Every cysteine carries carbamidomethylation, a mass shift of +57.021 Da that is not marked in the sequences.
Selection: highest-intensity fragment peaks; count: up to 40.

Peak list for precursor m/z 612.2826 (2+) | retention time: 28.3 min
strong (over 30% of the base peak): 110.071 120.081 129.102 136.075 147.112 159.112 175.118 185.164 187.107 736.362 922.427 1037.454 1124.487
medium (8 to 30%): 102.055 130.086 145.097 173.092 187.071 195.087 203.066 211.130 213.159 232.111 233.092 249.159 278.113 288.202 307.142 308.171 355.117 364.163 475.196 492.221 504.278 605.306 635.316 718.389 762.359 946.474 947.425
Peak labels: 175.118 y1 +R; 288.202 y2 +L; 504.278 y4 +SE; 635.316 y5 +M; 736.362 y6 +T; 922.427 y8 +GE; 1037.454 y9 +D; 1124.487 y10 +S; 187.107 b2 +VS; 159.112 a2; 102.055 imm. E
Hits:
1. VSDGETMSELR 0.99
Elemental formula: C48H82N14O21S
Calculated mass: 1222.5500 Da
Precursor mass error: +0.6 ppm
Share of listed intensity explained: 37%
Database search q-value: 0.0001
Source protein: Ubiquitin carboxyl-terminal hydrolase (LOC116292686, A0A6P8HTE0)
Neutral mass: 1222.551 Da
Order not fixed by the main ion series: G4-E5, S8-E9

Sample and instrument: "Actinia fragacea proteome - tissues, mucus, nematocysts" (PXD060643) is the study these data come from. This sample is of Actinia fragacea origin. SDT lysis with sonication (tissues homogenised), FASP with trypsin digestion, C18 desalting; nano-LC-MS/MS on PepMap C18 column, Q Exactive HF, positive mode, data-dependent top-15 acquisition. The sample: material: nematocysts; extract: SDT buffer protein extract, trypsin digest. The digestion used trypsin. Recorded on Q Exactive HF.